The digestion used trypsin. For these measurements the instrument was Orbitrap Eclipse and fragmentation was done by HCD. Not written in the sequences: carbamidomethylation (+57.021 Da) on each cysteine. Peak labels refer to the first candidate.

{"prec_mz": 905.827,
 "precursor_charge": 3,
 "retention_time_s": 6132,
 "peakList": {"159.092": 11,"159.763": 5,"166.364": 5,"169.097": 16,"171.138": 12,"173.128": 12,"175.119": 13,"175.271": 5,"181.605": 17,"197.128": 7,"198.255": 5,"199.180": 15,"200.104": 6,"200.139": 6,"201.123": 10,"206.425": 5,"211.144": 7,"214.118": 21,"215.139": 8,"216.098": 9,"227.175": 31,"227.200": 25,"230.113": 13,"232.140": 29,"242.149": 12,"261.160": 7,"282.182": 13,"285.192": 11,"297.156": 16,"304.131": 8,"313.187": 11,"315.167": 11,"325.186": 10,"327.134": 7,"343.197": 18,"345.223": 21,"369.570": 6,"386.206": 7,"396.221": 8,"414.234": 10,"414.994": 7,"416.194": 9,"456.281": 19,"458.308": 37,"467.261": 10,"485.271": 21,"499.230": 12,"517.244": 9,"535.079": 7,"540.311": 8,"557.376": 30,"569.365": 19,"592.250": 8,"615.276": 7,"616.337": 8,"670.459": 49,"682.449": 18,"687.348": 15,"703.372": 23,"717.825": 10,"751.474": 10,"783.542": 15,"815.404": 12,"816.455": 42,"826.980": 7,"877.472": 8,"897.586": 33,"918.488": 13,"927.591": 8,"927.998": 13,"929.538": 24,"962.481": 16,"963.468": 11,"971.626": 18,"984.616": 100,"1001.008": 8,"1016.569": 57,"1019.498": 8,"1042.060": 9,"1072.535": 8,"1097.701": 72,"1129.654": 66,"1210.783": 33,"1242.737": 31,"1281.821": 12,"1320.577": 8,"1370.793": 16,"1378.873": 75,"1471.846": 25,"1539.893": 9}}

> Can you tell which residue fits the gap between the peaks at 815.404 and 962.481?
Gap 147.077: phenylalanine (F), residue mass 147.068.

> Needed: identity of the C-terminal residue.
That is arginine (R).

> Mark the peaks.
| m/z | ion |
|---|---|
| 175.119 | y1 +R |
| 232.140 | y2 +G |
| 345.223 | y3 +L |
| 458.308 | y4 +L |
| 557.376 | y5 +V |
| 670.459 | y6 +L |
| 783.542 | y7 +I |
| 897.586 | y8 +N |
| 984.616 | y9 +S |
| 1097.701 | y10 +L |
| 1210.783 | y11 +L |
| 1281.821 | y12 +A |
| 1378.873 | y13 +P |
| 214.118 | b3 +AAA |
| 313.187 | b4 +V |
| 414.234 | b5 +T |
| 485.271 | b6 +A |
| 687.348 | b8 +MA |
| 815.404 | b9 +Q |
| 962.481 | b10 +F |
| 1019.498 | b11 +G |
| 1042.060 | y20-NH3^2 |
| 396.221 | b5-H2O |
| 467.261 | b6-H2O |
| 1320.577 | b14-NH3 |
| 285.192 | a4 |
| 169.097 | int PA |
| 173.128 | int VT-CO |
| 200.104 | int AQ |
| 201.123 | int VT |
| 216.098 | int GAS |
| 242.149 | int AAV |
| 282.182 | int PAL |
| 297.156 | int LSN-H2O |
| 304.131 | int TAM |
| 315.167 | int LSN |
| 343.197 | int AAVT |

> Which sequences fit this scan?
AAAVTAMAQFGASCPALLSNILVLLGR
How sure: 99%
Probable co-eluting peptide: ILITQILSILSAQELR [z=2] - b2 227.175, b5 569.365, y5 616.337, b6 682.449, y6 703.372, y7 816.455, y8 929.538, y9 1016.569, y10 1129.654, y11 1242.737, y12 1370.793, y13 1471.846